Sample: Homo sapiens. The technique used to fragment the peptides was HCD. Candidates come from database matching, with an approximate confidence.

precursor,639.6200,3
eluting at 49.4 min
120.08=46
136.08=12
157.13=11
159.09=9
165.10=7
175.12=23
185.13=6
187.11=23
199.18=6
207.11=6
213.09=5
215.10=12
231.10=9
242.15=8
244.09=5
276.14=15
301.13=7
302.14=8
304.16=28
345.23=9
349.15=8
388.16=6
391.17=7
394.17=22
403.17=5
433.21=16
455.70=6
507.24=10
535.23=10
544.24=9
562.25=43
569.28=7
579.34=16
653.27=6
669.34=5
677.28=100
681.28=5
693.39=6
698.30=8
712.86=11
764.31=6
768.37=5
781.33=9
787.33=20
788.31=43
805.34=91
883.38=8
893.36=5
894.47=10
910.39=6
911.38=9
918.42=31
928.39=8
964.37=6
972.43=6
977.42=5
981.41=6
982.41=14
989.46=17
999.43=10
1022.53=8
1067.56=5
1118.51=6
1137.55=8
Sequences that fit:
* FSNWYTEALQDEEER (prob. 99%)
Elemental formula: C84H117N21O31
Mass error: +8.2 ppm
Intensity explained: 76%
Bonds covered: 12 of 14
Order not fixed by the main ion series: F1-N3
Fragment assignments: {"y5": 677.28, "y6": 805.34, "immonium F": 120.08, "y6-NH3": 788.31, "y4": 562.25, "y7": 918.42, "y2": 304.16, "y1": 175.12, "y6-H2O²⁺": 394.17, "y6-H2O": 787.33, "y8": 989.46, "y3": 433.21, "b8-NH3": 982.41, "immonium Y": 136.08, "internal-AL-CO": 157.13, "b4": 535.23, "b8": 999.43, "a4": 507.24, "immonium W": 159.09, "y4-H2O": 544.24, "internal-TE": 231.10, "b6-H2O": 781.33, "internal-LQ": 242.15, "b7": 928.39, "internal-TEA": 302.14, "b5": 698.30, "b3": 349.15, "internal-NW": 301.13, "y8-NH3": 972.43, "internal-AL": 185.13, "b7-H2O": 910.39, "y9": 1118.51, "b8-H2O": 981.41, "internal-SNW": 388.16, "a2": 207.11, "y6²⁺": 403.17, "internal-QD": 244.09, "b5-NH3": 681.28, "internal-TE-H2O": 213.09}